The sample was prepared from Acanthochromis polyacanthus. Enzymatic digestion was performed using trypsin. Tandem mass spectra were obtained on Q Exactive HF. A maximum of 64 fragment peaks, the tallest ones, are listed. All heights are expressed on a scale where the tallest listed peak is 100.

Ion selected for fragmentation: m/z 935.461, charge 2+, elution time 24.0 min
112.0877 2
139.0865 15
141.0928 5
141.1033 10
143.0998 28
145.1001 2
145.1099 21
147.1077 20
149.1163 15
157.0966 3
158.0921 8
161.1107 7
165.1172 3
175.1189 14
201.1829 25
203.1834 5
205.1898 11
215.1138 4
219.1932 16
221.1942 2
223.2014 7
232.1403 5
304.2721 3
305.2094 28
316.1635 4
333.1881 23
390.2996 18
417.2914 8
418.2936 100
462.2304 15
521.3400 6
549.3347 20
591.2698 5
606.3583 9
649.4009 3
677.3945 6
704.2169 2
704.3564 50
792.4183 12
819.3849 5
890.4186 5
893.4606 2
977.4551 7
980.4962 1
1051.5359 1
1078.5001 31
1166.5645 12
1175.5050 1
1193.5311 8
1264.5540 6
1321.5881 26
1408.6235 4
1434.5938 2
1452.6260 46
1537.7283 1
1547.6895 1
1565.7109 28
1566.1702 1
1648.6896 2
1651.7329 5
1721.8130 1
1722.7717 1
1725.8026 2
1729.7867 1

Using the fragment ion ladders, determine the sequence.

Precursor m/z 935.461 at 2+ works out to 1868.907 Da neutral mass.

y-ion ladder, read starting at the C-terminus, from H2O plus a proton (19.018):
y1 175.1189: +156.1011 = R
y2 232.1403: +57.0214 = G
y3 333.1881: +101.0478 = T
y4 462.2304: +129.0423 = E
y5 591.2698: +129.0394 = E
y6 704.3564: +113.0866 = L/I
y7 819.3849: +115.0285 = D
y8 890.4186: +71.0337 = A
y9 977.4551: +87.0365 = S
y10 1078.5001: +101.0450 = T
y11 1193.5311: +115.0310 = D
y12 1264.5540: +71.0229 = A
y13 1321.5881: +57.0341 = G
y14 1452.6260: +131.0379 = M
What is left from the last y ion to MH+: 417.29 = L/I with the terminal +304.21

Start at 1.007 (a proton) and follow the b series from the N-terminus:
b1 418.2936: +417.2863 = L/I with the terminal +304.21
b2 549.3347: +131.0411 = M
b3 606.3583: +57.0236 = G
b4 677.3945: +71.0362 = A
b5 792.4183: +115.0238 = D
b6 893.4606: +101.0423 = T
b7 980.4962: +87.0356 = S
b8 1051.5359: +71.0397 = A
b9 1166.5645: +115.0286 = D
b 1537.7283: +371.1638 = a stretch of undetermined residues
Going from the last b ion to the whole peptide (MH+ minus water): 314.18 = a stretch of undetermined residues

[iTRAQ8plex]-IMGADTSADLEETGR, calculated mass 1868.909 Da, is the peptide that was matched. Telling L from I takes more than these masses.

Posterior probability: 0.99
Marked peaks: 175.1189 y(1)+, 232.1403 y(2)+, 333.1881 y(3)+, 462.2304 y(4)+, 591.2698 y(5)+, 704.3564 y(6)+, 819.3849 y(7)+, 890.4186 y(8)+, 977.4551 y(9)+, 1078.5001 y(10)+, 1193.5311 y(11)+, 1264.5540 y(12)+, 1321.5881 y(13)+, 1452.6260 y(14)+, 418.2936 b(1)+, 549.3347 b(2)+, 606.3583 b(3)+, 677.3945 b(4)+, 792.4183 b(5)+, 893.4606 b(6)+, 980.4962 b(7)+, 1051.5359 b(8)+, 1166.5645 b(9)+, 1537.7283 b(12)+, 158.0921 y(1)-NH3+, 215.1138 y(2)-NH3+, 316.1635 y(3)-NH3+, 1175.5050 y(11)-H2O+, 390.2996 a(1)+, 521.3400 a(2)+, 649.4009 a(4)+, 112.0877 immonium R-NH3, 305.2094 tag ion